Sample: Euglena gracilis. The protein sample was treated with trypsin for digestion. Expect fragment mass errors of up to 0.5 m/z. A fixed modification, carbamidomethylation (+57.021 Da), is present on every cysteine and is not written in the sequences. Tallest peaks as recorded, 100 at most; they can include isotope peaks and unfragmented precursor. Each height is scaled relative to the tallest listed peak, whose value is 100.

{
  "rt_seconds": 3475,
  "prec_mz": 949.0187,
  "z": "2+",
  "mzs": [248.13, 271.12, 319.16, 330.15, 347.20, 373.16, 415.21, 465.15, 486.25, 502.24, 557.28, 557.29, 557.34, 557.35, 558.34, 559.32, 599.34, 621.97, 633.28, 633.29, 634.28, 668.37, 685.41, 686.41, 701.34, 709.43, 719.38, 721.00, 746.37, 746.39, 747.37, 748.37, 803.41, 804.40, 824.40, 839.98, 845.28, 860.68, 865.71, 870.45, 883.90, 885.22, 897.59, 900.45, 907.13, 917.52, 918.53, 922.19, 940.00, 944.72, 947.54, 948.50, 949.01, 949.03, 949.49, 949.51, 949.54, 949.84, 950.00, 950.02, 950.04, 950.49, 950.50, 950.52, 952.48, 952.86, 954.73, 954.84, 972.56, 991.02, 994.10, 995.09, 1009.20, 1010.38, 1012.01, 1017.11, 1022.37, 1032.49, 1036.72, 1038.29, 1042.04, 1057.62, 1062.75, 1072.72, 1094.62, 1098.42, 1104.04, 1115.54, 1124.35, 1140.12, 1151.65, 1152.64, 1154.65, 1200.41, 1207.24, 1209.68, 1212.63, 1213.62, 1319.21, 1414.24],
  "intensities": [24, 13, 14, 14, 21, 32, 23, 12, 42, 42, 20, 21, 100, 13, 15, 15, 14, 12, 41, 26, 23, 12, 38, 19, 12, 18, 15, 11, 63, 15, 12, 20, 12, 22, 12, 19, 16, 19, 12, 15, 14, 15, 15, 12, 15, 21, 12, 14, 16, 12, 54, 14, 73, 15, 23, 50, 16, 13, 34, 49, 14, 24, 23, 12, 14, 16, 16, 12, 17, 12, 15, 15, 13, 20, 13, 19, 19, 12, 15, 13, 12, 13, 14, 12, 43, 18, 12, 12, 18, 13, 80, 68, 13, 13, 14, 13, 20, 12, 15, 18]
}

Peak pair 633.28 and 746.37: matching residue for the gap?
A residue mass of 113.08, that of leucine or isoleucine (L/I), matches the observed gap of 113.09.

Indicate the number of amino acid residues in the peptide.
Residue count: 17.

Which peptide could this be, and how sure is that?
LAMVAM(+15.99)LGFYVQPLVTK (99%)

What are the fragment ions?
y2 at 248.13, y3-NH3 at 330.15, y3 at 347.20, b4 at 415.21, b5 at 486.25, y5 at 557.34, b6 at 633.28, y6-NH3 at 668.37, y6 at 685.41, y6 iso1 at 686.41, b7 at 746.37, b8 at 803.41, prec-H2O^2 at 940.00, y9 at 1094.62, y10 at 1151.65, y10 iso1 at 1152.64, b11 at 1212.63, b11 iso1 at 1213.62

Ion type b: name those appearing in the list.
b4, b5, b6, b7, b8 and b11.

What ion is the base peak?
The peak at m/z 557.34 belongs to y5, i.e. the last 5 residues (PLVTK), charge 1+.

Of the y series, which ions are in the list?
y2, y3, y5, y6, y9 and y10.